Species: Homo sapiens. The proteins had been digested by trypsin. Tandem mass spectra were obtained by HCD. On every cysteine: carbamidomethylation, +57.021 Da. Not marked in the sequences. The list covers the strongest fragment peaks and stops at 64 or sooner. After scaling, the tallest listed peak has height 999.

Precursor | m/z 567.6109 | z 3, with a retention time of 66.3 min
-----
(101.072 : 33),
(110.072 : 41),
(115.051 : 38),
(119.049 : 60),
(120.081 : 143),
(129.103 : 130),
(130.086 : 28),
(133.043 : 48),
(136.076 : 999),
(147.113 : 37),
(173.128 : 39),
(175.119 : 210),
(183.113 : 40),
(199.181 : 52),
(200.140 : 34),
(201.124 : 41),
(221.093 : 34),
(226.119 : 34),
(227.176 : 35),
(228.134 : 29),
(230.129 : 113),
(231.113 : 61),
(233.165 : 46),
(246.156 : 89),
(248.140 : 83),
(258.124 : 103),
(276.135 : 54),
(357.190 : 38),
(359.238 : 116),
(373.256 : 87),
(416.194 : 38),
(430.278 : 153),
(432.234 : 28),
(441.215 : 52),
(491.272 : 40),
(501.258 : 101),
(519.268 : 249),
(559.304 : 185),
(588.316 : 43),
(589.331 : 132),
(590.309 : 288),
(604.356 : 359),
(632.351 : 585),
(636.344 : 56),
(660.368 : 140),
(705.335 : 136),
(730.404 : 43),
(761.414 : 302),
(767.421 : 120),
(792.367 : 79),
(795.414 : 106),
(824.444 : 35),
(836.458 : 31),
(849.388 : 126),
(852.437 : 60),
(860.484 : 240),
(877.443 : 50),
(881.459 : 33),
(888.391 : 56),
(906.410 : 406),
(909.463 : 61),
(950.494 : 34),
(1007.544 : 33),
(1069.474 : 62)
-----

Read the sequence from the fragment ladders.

The 3+ precursor at m/z 567.6109 corresponds to a neutral mass of 1699.811 Da.

With water plus a proton (19.018) as the starting point, the y ladder from the C-terminus reads:
y1 175.119: +156.101 = R
y2 246.156: +71.037 = A
y3 359.238: +113.082 = L/I
y4 430.278: +71.040 = A
y5 590.309: +160.031 = C(+57.02)
y6 705.335: +115.026 = D
y7 792.367: +87.032 = S
y8 849.388: +57.021 = G
y9 906.410: +57.022 = G
y10 1069.474: +163.064 = Y
Last y ion to MH+: 631.34 = a stretch of undetermined residues

b ions: N-terminus first, starting mass one proton (1.007):
b? 432.234: +431.227 = a stretch of undetermined residues
b? 519.268: +87.034 = S
b? 632.351: +113.083 = L/I
b? 795.414: +163.063 = Y
b? 852.437: +57.023 = G
b? 909.463: +57.026 = G

These steps get as far as <gap 431.227>SLYGGSDCALAR, leaving the gaps open. Any L could be I.

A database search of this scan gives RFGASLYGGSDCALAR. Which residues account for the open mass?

431.227 Da is RFGA, whose residues add up to 431.228.
Total: 1699.810 Da calculated, 1699.811 Da from the precursor.

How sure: 99%
Fragment assignments:
| m/z | ion |
|---|---|
| 115.051 | int(GG) |
| 120.081 | imm(F) |
| 133.043 | imm(C(cam)) |
| 136.076 | imm(Y) |
| 173.128 | int(SL-CO) |
| 175.119 | y1+ |
| 183.113 | int(SL-H2O) |
| 201.124 | int(SL) |
| 221.093 | int(YG) |
| 246.156 | y2+ |
| 276.135 | int(FGA) |
| 359.238 | y3+ |
| 416.194 | y8-H2O++ |
| 430.278 | y4+ |
| 432.234 | b4+ |
| 491.272 | a5+ |
| 501.258 | b5-H2O+ |
| 519.268 | b5+ |
| 590.309 | y5+ |
| 604.356 | a6+ |
| 632.351 | b6+ |
| 705.335 | y6+ |
| 767.421 | a7+ |
| 792.367 | y7+ |
| 795.414 | b7+ |
| 824.444 | a8+ |
| 849.388 | y8+ |
| 852.437 | b8+ |
| 881.459 | a9+ |
| 906.410 | y9+ |
| 909.463 | b9+ |
| 1069.474 | y10+ |